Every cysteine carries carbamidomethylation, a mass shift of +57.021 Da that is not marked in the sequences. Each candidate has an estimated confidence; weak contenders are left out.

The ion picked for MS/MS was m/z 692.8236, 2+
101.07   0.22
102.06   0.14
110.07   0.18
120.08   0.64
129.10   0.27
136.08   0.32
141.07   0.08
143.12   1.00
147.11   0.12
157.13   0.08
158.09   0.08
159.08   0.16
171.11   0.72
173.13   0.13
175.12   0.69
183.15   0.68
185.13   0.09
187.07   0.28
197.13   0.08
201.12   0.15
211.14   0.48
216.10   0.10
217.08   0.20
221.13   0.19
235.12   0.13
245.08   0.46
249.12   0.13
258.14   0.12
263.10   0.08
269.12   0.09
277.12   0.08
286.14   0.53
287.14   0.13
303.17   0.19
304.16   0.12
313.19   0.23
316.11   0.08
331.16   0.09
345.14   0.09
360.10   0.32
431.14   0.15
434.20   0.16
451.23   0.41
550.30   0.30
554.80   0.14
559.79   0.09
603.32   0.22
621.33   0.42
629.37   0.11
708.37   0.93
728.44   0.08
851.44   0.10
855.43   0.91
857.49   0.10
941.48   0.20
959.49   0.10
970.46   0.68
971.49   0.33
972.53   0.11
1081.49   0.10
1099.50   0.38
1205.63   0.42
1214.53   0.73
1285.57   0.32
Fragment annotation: 175.12 y1 +R, 304.16 y2 +E, 451.23 y3 +F, 550.30 y4 +V, 621.33 y5 +A, 708.37 y6 +S, 855.43 y7 +F, 970.46 y8 +D, 1099.50 y9 +E, 1214.53 y10 +D, 1285.57 y11 +A, 171.11 b2 +VA, 286.14 b3 +D, 1081.49 b10, 158.09 y1-NH3, 287.14 y2-NH3, 434.20 y3-NH3, 603.32 y5-H2O, 143.12 a2, 258.14 a3, 141.07 int. SA-H2O, 159.08 int. SA, 187.07 int. AD, 217.08 int. DE-CO, 245.08 int. DE, 249.12 int. FE-CO, 263.10 int. DF, 277.12 int. FE, 316.11 int. ADE, 360.10 int. DED, 431.14 int. ADED, 102.06 imm E, 120.08 imm F
Possible peptides:
1. VADEDFSAVFER (confidence 0.99)
Chemical formula: C61H89N15O22 | Monoisotopic mass: 1383.6307 Da | Precursor error: +1.4 ppm | Bonds covered: 11 of 11 | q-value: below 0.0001 | From protein: Oxidoreductase (PHATRDRAFT_17487, B7FPF9)

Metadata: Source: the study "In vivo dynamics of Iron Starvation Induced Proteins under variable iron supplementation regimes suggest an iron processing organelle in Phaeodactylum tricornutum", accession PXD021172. The analysed material came from Phaeodactylum tricornutum. Recorded for this sample: material: cells. For digestion, trypsin was used. Acquired on Q Exactive Plus.